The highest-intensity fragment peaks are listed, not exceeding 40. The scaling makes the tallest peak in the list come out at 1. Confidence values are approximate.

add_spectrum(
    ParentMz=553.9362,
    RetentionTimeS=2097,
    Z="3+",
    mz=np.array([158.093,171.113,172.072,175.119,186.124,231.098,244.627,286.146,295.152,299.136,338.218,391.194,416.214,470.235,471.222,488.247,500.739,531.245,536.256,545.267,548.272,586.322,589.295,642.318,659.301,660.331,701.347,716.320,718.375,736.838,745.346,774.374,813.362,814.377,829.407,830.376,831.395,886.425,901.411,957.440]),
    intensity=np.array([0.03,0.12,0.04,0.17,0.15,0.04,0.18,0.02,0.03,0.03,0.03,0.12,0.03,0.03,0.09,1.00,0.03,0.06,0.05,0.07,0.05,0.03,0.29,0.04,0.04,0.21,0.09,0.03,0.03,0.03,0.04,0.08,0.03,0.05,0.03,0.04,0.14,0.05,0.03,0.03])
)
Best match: GLGKTEDQGNATPSER
Confidence in the match: near certain
Molecular formula: C66H110N22O28
Precursor mass error: +0.5 ppm
Bond coverage: 10 of 15
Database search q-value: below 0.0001
Protein match: Uncharacterized protein (SPO0644, Q5LVQ6)
Position in protein: 111-126
Species: Ruegeria pomeroyi
Observed mass: 1658.787 Da
Peak identities: 158.093 y1-NH3 | 171.113 b2 | 172.072 int GN | 175.119 y1 | 186.124 int GK | 231.098 int TE | 244.627 y4 2+ | 295.152 y5 2+ | 338.218 b4-H2O | 391.194 y3 | 416.214 int GKTE | 470.235 y4-H2O | 471.222 y4-NH3 | 488.247 y4 | 500.739 b10 2+ | 536.256 b11 2+ | 586.322 b6 | 589.295 y5 | 642.318 y6-H2O | 660.331 y6 | 701.347 b7 | 736.838 y14-NH3 2+ | 745.346 y14 2+ | 774.374 y7 | 814.377 y8-NH3 | 829.407 b8 | 831.395 y8 | 886.425 b9

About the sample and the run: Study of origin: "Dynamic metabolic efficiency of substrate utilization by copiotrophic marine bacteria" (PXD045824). The study covers Alteromonas macleodii and Ruegeria pomeroyi DSS-3. Digestion was done with trypsin. The experiment used Orbitrap Fusion as its mass spectrometer.